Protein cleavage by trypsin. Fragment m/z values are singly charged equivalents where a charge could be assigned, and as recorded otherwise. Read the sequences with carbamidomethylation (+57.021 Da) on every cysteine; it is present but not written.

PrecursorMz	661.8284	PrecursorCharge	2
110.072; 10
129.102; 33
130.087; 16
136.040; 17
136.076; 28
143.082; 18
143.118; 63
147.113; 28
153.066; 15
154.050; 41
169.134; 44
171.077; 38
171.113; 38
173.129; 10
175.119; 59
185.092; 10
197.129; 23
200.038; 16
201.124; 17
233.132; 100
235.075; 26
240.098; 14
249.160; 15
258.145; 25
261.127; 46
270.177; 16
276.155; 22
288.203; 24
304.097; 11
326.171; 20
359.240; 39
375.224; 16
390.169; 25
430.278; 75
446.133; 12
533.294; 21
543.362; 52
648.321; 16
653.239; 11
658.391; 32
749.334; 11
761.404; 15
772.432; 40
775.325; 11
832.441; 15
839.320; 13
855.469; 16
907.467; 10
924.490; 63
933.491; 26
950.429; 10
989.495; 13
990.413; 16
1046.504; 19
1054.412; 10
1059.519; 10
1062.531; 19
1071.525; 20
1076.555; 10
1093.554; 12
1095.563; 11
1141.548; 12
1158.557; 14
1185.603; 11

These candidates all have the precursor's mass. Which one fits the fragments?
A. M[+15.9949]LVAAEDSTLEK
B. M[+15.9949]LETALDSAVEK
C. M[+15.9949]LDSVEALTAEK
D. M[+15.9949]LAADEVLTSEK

Pick B, M[+15.9949]LETALDSAVEK. Matching b and y ions: 4 for A, 11 for B, 5 for C and 4 for D.

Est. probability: 99%
Matched peaks: 129.10 is y1-H2O, 130.09 is y1-NH3, 147.11 is y1, 197.13 is b2-CH4SO, 233.13 is a2, 258.15 is y2-H2O, 261.13 is b2, 276.16 is y2, 326.17 is b3-CH4SO, 375.22 is y3, 390.17 is b3, 533.29 is y5, 648.32 is y6, 761.40 is y7, 832.44 is y8, 933.49 is y9, 1062.53 is y10